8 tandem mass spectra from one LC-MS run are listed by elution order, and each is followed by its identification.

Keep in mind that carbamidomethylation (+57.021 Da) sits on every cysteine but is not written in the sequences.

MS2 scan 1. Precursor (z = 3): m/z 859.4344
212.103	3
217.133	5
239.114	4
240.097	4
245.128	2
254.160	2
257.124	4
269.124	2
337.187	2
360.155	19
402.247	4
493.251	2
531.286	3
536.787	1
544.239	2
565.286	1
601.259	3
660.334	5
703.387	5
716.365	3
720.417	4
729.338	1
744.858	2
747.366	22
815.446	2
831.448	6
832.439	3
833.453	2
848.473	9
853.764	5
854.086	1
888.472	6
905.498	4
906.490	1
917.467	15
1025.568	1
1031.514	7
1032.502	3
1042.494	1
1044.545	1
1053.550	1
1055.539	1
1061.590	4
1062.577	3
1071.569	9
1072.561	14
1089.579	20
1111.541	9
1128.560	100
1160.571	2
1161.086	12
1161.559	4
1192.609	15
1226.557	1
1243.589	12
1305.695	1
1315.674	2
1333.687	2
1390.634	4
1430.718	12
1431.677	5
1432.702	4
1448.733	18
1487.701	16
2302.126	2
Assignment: QQPRPIQGPSPFDPNGLSEENLR
Confidence: 99%
Could also be: none
Peak labels:
- internal-PN, 212.103
- internal-PF-CO, 217.133
- b2-H2O, 239.114
- b2-NH3, 240.097
- internal-PF, 245.128
- internal-PR, 254.160
- b2, 257.124
- internal-PNG, 269.124
- internal-PFD, 360.155
- y3, 402.247
- b4-NH3, 493.251
- y4, 531.286
- b10-NH3++, 536.787
- internal-PSPFD, 544.239
- y5, 660.334
- b6-NH3, 703.387
- b13-NH3++, 716.365
- b6, 720.417
- y6-H2O, 729.338
- y6, 747.366
- b7-NH3, 831.448
- b7, 848.473
- prec-NH3+++, 853.764
- b8-NH3, 888.472
- b8, 905.498
- y8, 917.467
- y9, 1031.514
- a10, 1061.590
- b10-H2O, 1071.569
- b10-NH3, 1072.561
- b10, 1089.579
- y10-NH3, 1111.541
- y10, 1128.560
- y21++, 1160.571
- b22-H2O++, 1192.609
- y11-NH3, 1226.557
- y11, 1243.589
- a12, 1305.695
- b12-H2O, 1315.674
- b12, 1333.687
- y12, 1390.634
- b13-H2O, 1430.718
- b13-NH3, 1431.677
- b13, 1448.733
- y13, 1487.701
- y21-H2O, 2302.126

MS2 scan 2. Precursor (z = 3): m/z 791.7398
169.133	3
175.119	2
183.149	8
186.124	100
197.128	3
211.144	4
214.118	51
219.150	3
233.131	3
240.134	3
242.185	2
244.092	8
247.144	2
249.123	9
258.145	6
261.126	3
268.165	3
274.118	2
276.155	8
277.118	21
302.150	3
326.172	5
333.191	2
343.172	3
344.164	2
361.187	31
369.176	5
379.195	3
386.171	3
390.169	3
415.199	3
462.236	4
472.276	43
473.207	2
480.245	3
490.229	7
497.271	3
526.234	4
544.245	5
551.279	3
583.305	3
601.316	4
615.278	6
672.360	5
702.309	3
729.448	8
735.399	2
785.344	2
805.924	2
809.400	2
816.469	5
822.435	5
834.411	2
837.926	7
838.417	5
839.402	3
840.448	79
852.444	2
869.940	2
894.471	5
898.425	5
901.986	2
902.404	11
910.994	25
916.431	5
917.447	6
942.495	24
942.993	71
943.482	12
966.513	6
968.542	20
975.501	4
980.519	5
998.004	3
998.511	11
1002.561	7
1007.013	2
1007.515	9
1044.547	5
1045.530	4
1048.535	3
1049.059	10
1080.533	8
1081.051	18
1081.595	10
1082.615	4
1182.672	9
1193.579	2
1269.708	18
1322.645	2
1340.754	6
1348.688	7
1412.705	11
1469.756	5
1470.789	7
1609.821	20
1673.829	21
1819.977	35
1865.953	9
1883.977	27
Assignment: NVFEPLGM(ox)EASTLKPAAEPVEK
Confidence: 99%
Could also be: none
Peak labels:
- internal-PV-CO, 169.133
- internal-PL-CO, 183.149
- a2, 186.124
- internal-PV, 197.128
- internal-PL, 211.144
- b2, 214.118
- internal-VF-CO, 219.150
- internal-PAA, 240.134
- internal-LK, 242.185
- internal-VF, 247.144
- internal-FE-CO, 249.123
- y2-H2O, 258.145
- internal-PLG, 268.165
- y2, 276.155
- internal-FE, 277.118
- internal-EPV, 326.172
- a3, 333.191
- b3-H2O, 343.172
- b3-NH3, 344.164
- b3, 361.187
- internal-PAAE, 369.176
- internal-PLGM(ox), 415.199
- a4, 462.236
- y4, 472.276
- b4-NH3, 473.207
- b4, 490.229
- internal-PLGM(ox)E, 544.245
- y5-H2O, 583.305
- y5, 601.316
- internal-PLGM(ox)EA, 615.278
- y6, 672.360
- y14++, 735.399
- y8-H2O, 822.435
- y8, 840.448
- y18++, 942.495
- y9, 968.542
- y19-H2O++, 998.004
- y19-NH3++, 998.511
- y19++, 1007.013
- y20++, 1080.533
- y11, 1182.672
- y12, 1269.708
- y13, 1340.754
- b14-CH4SO, 1469.756
- y16, 1673.829
- y18-CH4SO, 1819.977
- y18-H2O, 1865.953
- y18, 1883.977

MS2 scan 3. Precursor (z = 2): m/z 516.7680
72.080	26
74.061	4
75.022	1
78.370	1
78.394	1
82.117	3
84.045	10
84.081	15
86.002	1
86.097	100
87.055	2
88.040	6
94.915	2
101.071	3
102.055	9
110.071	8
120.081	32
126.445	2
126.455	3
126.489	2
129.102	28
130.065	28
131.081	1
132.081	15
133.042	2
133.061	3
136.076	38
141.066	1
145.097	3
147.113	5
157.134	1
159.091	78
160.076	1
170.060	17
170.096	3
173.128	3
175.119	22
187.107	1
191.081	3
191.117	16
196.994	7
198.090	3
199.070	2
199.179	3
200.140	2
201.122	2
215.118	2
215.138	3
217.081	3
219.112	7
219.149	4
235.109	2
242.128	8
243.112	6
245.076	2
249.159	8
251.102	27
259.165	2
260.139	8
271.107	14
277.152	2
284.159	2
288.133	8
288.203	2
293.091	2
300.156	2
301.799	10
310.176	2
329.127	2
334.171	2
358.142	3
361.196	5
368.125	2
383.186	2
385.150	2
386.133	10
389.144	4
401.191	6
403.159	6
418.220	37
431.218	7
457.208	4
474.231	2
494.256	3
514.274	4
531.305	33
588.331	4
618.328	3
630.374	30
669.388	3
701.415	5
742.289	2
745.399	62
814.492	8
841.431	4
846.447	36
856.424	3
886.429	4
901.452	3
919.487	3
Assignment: WTDVLGWR
Confidence: 99%
Could also be: none
Peak labels:
- Imm-V, 72.080
- Imm-T, 74.061
- Imm-L/I, 86.097
- Imm-D, 88.040
- Imm-W, 159.091
- y1, 175.119
- internal-TD-H2O, 199.070
- internal-TD, 217.081
- a2, 260.139
- b2, 288.133
- y2, 361.196
- b3-H2O, 385.150
- y3-NH3, 401.191
- b3, 403.159
- y3, 418.220
- y4-NH3, 514.274
- y4, 531.305
- y5, 630.374
- y6, 745.399
- y7, 846.447

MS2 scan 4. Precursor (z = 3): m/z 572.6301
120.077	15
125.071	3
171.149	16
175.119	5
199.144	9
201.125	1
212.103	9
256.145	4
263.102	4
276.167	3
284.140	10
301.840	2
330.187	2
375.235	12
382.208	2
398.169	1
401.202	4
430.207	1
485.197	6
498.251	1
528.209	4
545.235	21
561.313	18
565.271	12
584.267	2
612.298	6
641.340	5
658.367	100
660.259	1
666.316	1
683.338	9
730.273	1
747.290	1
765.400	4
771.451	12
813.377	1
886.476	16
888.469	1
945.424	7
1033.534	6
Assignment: VVSDPNAFDIPWVTR
Confidence: 99%
Could also be: none
Peak labels:
- a2, 171.149
- y1, 175.119
- b2, 199.144
- internal-VT, 201.125
- internal-PN, 212.103
- internal-PW-CO, 256.145
- internal-FD, 263.102
- y2, 276.167
- internal-PW, 284.140
- y3, 375.235
- internal-DPNA, 398.169
- b4, 401.202
- internal-PNAF, 430.207
- b5, 498.251
- internal-PNAFD, 545.235
- y4, 561.313
- b6, 612.298
- y5-NH3, 641.340
- y5, 658.367
- b7-NH3, 666.316
- b7, 683.338
- y6, 771.451
- b8-NH3, 813.377
- y7, 886.476
- b9, 945.424
- y8, 1033.534

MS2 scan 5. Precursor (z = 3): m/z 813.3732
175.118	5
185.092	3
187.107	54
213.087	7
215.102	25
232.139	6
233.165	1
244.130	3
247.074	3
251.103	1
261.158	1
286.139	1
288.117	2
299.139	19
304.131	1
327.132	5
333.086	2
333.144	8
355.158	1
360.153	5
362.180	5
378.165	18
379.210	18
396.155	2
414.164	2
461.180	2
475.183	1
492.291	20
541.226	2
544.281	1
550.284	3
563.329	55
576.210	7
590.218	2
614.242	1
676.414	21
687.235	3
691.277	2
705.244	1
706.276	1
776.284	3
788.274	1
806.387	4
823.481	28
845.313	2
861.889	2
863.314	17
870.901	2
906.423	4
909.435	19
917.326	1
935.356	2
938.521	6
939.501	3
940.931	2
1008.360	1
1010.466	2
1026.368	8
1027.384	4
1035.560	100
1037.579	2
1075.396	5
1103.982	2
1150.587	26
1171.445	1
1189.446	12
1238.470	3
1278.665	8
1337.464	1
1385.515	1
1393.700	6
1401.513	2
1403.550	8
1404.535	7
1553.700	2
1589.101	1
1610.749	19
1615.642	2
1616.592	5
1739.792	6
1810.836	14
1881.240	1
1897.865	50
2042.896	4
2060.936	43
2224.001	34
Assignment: DVYYSAEGCDKDPDFIAIFGR
Confidence: 99%
Could also be: none
Peak labels:
- y1, 175.118
- internal-DP-CO, 185.092
- a2, 187.107
- internal-DP, 213.087
- b2, 215.102
- y2, 232.139
- internal-FI-CO, 233.165
- internal-DK, 244.130
- internal-YS, 251.103
- internal-FI, 261.158
- internal-SAE, 288.117
- internal-YY-CO, 299.139
- internal-YY, 327.132
- internal-GCD, 333.086
- b3-H2O, 360.153
- y3-NH3, 362.180
- b3, 378.165
- y3, 379.210
- internal-YYS-H2O, 396.155
- internal-YYS, 414.164
- internal-GCDK, 461.180
- internal-DPDF, 475.183
- y4, 492.291
- b4, 541.226
- y5, 563.329
- y6, 676.414
- y7, 823.481
- y15-NH3++, 861.889
- y17-NH3++, 940.931
- b9-H2O, 1027.384
- y9, 1035.560
- b19++, 1103.982
- y10, 1150.587
- b12-H2O, 1385.515
- y12, 1393.700
- b12, 1403.550
- y14, 1610.749
- y15, 1739.792
- y16, 1810.836
- y17, 1897.865
- y18, 2060.936
- y19, 2224.001

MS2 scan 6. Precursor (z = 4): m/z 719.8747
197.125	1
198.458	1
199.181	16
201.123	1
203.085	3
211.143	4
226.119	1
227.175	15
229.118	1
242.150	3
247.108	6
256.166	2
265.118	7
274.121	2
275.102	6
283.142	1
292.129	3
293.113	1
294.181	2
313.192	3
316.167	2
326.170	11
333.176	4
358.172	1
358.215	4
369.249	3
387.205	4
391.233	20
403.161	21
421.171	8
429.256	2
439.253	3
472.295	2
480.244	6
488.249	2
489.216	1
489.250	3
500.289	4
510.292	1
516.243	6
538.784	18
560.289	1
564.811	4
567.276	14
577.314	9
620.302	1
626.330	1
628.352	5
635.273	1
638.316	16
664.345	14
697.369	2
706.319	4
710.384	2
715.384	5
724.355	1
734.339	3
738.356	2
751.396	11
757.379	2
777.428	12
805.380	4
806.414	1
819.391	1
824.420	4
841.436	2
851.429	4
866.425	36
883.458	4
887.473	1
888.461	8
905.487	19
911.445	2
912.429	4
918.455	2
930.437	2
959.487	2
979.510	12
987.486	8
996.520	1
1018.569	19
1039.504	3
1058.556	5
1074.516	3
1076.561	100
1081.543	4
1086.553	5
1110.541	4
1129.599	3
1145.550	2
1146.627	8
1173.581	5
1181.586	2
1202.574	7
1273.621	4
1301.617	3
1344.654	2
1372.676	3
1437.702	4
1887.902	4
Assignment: LLMAAGASPALANDKNYVPLDLASFGEK
Confidence: 99%
Could also be: none
Peak labels:
- a2, 199.181
- internal-LD-CO, 201.123
- internal-MA, 203.085
- internal-PL, 211.143
- b2, 227.175
- internal-LD, 229.118
- internal-ALA, 256.166
- internal-MAA, 274.121
- internal-SFG, 292.129
- internal-LMA, 316.167
- internal-PLD, 326.170
- y3, 333.176
- internal-NDK, 358.172
- b3, 358.215
- internal-LMAA, 387.205
- internal-SFGE, 421.171
- b4, 429.256
- internal-PLDL, 439.253
- a5, 472.295
- y4, 480.244
- b5, 500.289
- internal-PLDLA, 510.292
- y10++, 538.784
- y5, 567.276
- y6-H2O, 620.302
- b7, 628.352
- y6, 638.316
- b8-H2O, 697.369
- b8, 715.384
- y7, 751.396
- b17++, 851.429
- y8, 866.425
- y9, 979.510
- y10-H2O, 1058.556
- y10, 1076.561

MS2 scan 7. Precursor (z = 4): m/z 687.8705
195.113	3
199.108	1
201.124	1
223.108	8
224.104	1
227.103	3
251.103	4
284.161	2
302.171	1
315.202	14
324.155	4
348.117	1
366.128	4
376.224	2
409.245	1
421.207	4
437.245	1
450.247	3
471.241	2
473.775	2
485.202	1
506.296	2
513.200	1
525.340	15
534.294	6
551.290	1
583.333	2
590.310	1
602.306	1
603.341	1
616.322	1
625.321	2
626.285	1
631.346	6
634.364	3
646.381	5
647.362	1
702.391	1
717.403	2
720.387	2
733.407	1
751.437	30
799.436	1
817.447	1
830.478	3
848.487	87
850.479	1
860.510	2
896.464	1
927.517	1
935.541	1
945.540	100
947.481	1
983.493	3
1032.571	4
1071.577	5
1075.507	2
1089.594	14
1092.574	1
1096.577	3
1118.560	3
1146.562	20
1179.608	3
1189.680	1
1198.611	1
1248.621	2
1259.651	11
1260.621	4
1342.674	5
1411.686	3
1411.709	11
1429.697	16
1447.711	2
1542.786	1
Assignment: YSDFLALHQALTSLVGSPPPEPLPAK
Confidence: 99%
Could also be: none
Peak labels:
- internal-PP, 195.113
- internal-PE-CO, 199.108
- y2-NH3, 201.124
- a2, 223.108
- internal-PE, 227.103
- b2, 251.103
- internal-LTS-H2O, 284.161
- internal-LTS, 302.171
- y3, 315.202
- internal-PPE, 324.155
- b3-H2O, 348.117
- b3, 366.128
- y7++, 376.224
- internal-PPPE, 421.207
- internal-ALHQ, 450.247
- a4, 485.202
- b4, 513.200
- y5, 525.340
- internal-PPEPL, 534.294
- b5, 626.285
- internal-PPPEPL, 631.346
- y7, 751.437
- y8-H2O, 830.478
- y8, 848.487
- y9-H2O, 927.517
- y9, 945.540
- y10, 1032.571
- y11-H2O, 1071.577
- b9, 1075.507
- y11, 1089.594
- a10, 1118.560
- b10, 1146.562
- b11, 1259.651
- b12-H2O, 1342.674
- b13-H2O, 1429.697
- b13, 1447.711
- b14-H2O, 1542.786

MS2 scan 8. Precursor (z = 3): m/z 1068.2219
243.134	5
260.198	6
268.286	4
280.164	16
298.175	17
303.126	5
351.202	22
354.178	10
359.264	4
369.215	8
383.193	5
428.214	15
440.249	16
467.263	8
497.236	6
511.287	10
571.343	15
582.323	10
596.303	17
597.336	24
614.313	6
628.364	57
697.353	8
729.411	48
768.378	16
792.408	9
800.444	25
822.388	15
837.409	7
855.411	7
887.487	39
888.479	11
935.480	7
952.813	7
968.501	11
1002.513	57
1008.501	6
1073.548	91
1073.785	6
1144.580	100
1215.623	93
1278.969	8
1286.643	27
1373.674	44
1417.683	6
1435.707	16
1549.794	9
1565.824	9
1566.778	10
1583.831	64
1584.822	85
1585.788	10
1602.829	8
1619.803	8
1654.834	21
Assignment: NALESVATSITSNFLAPLSAAAADSATGPDVLK
Confidence: 99%
Could also be: none
Peak labels:
- internal-LE, 243.134
- y2, 260.198
- internal-PLS-H2O, 280.164
- internal-PLS, 298.175
- y3, 359.264
- internal-APLS, 369.215
- b4, 428.214
- internal-PLSAA, 440.249
- b5-H2O, 497.236
- internal-PLSAAA, 511.287
- y5, 571.343
- b6-H2O, 596.303
- b6, 614.313
- y6, 628.364
- y7, 729.411
- b8-H2O, 768.378
- y17++, 792.408
- y8, 800.444
- b9-H2O, 855.411
- y9, 887.487
- b10-H2O, 968.501
- y10, 1002.513
- y11, 1073.548
- y12, 1144.580
- y13, 1215.623
- y14, 1286.643
- y15, 1373.674
- b14-H2O, 1417.683
- b14, 1435.707
- y17-H2O, 1565.824
- y17-NH3, 1566.778
- y17, 1583.831
- y17 iso1, 1584.822
- b16-NH3, 1602.829
- b16, 1619.803
- y18, 1654.834

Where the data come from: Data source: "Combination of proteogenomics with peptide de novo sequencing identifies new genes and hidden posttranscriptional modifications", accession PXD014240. Sample organism: Sordaria macrospora. Proteins were digested with trypsin.